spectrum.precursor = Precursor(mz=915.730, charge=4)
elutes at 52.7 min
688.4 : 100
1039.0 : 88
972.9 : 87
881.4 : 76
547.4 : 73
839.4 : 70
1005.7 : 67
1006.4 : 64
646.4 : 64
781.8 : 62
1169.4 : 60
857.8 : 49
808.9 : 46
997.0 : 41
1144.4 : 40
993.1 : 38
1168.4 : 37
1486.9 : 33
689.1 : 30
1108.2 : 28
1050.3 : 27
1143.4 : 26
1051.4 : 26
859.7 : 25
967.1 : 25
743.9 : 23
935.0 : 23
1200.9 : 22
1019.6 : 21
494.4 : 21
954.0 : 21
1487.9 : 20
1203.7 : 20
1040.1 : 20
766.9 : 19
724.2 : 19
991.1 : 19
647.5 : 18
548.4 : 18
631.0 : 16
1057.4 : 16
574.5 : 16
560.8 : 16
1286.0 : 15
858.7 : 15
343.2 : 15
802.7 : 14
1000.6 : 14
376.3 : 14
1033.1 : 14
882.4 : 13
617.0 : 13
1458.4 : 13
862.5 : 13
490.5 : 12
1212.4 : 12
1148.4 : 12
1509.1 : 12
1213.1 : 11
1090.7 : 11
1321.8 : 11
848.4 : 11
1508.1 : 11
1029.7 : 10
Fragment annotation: 376.3: y1 +K[TMT6plex] | 490.5: y2 +N | 547.4: y3 +G | 646.4: y4 +V | 859.7: y7 +GGV | 1019.6: y8 +C[Carbamidomethyl] | 1090.7: y9 +A | 1050.3: y15^2 | 1143.4: y17^2 +AD | 1200.9: y18^2 +D | 494.4: b5^2 | 574.5: b6^2 +C[Carbamidomethyl] | 631.0: b7^2 +L | 688.4: b8^2 +D | 724.2: b9^2 +A | 781.8: b10^2 +D | 1148.4: b14^2 | 1212.4: b15^2 +Q | 1286.0: b16^2 +F | 857.8: b16^3 | 881.4: b17^3 +A | 1458.4: b20^2 +C[Carbamidomethyl]GG | 972.9: b20^3 | 1508.1: b21^2 +V | 1005.7: b21^3 | 1039.0: b22^3 +V | 548.4: y3 13C | 647.5: y4 13C
Top candidate: [TMT6plex]-SK[TMT6plex]LAEC[Carbamidomethyl]LDADDC[Carbamidomethyl]TK[TMT6plex]QFAC[Carbamidomethyl]GGVVGNK[TMT6plex]
How sure: 0.99
Could also be: none
Monoisotopic mass: 3658.8929 Da; Measured neutral mass: 3658.891 Da; Residues whose order the peaks leave open: S1-E5, D11-K14

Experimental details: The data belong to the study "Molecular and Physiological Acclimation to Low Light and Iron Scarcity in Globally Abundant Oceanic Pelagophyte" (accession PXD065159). Sample organism: Pelagomonas calceolata. Experimental condition: strain: CCMP1756; material: cells; medium: Aquil synthetic seawater; mixed conditions: iron replete, deplete and resupply at high and low light, day and night, plus pooled reference; fraction: 3. Cleavage enzyme: trypsin. Acquisition details: instrument LTQ Orbitrap Velos, fragmentation CID. Fragments were measured at unit resolution, so match them within 0.5 m/z.